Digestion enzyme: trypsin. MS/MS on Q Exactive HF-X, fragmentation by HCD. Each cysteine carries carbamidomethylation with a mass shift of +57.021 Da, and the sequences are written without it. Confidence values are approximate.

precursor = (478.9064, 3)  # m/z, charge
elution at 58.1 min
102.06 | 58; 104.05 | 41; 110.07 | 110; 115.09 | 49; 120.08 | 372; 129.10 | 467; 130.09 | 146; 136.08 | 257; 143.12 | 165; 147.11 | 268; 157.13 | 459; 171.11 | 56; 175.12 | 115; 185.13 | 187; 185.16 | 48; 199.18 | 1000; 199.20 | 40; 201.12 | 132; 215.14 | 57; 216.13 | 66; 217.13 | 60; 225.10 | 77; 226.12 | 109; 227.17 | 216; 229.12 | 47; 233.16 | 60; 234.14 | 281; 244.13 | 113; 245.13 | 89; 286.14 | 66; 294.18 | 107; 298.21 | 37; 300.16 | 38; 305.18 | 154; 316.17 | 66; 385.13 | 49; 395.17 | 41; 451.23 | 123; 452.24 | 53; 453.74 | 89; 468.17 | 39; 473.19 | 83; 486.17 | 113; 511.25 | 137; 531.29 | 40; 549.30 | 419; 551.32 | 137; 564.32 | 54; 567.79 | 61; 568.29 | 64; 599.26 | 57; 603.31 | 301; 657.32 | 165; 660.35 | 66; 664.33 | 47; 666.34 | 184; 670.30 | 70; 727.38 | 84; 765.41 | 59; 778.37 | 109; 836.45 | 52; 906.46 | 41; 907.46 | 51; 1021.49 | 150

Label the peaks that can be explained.
147.11 y1; 294.18 y2; 551.32 y5; 666.34 y6; 765.41 y7; 836.45 y8; 225.10 b2; 385.13 b3; 486.17 b4; 599.26 b5; 670.30 b6; 129.10 y1-18; 130.09 y1-17; 468.17 b4-18; 286.14 int. AVD; 110.07 imm H; 120.08 imm F

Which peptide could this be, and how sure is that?
SHCTIAVDGSLFK
Confidence: very strong, 99%

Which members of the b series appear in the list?
b2, b3, b4, b5 and b6.